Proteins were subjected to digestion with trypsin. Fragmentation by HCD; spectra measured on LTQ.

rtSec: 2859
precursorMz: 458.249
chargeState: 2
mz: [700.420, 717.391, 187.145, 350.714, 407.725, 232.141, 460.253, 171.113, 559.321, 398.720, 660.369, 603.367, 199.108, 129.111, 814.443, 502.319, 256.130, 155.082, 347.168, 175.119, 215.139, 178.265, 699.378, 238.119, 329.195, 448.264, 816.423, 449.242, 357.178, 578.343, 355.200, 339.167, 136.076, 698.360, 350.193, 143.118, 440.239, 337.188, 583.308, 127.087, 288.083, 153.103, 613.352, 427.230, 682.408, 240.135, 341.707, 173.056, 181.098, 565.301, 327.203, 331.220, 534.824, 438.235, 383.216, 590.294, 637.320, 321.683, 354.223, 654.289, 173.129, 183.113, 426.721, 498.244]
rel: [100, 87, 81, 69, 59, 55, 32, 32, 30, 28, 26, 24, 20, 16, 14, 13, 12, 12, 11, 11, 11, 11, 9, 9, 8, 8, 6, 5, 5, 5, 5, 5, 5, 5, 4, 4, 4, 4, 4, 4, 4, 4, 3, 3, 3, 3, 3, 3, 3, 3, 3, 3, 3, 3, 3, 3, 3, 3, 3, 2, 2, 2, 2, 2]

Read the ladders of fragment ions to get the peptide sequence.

The 2+ precursor at m/z 458.249 corresponds to a neutral mass of 914.483 Da.

y series read C-terminus first; origin at water plus a proton (19.018):
y1 175.119: +156.101 = R
y2 232.141: +57.022 = G
y3 347.168: +115.027 = D
y4 460.253: +113.085 = L/I
y5 559.321: +99.068 = V
y6 660.369: +101.048 = T
y7 717.391: +57.022 = G
y8 814.443: +97.052 = P
Gap from the last y ion to MH+: 101.05 = T

b series read N-terminus first; origin at a proton (1.007):
b2 199.108: +198.101 = a gap that may be P + T (this step gives no order)
b3 256.130: +57.022 = G
b4 357.178: +101.048 = T

The peptide assignment is TPGTVLDGR, for which the calculated mass is 914.482 Da. The ladders do not distinguish L from I.

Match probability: 99%
What each peak is:
y7: 717.391
y8^2: 407.725
y2: 232.141
y4: 460.253
a2: 171.113
y5: 559.321
y8-H2O^2: 398.720
y6: 660.369
b2: 199.108
y8: 814.443
b3: 256.130
int PG: 155.082
y3: 347.168
y1: 175.119
y7-H2O: 699.378
b3-H2O: 238.119
precursor-H2O^2: 449.242
b4: 357.178
int PGTV: 355.200
b4-H2O: 339.167
y7-H2O^2: 350.193
int PGTVLD: 583.308
int PG-CO: 127.087
int DG: 173.056
b2-H2O: 181.098
b5-H2O: 438.235
y6-H2O^2: 321.683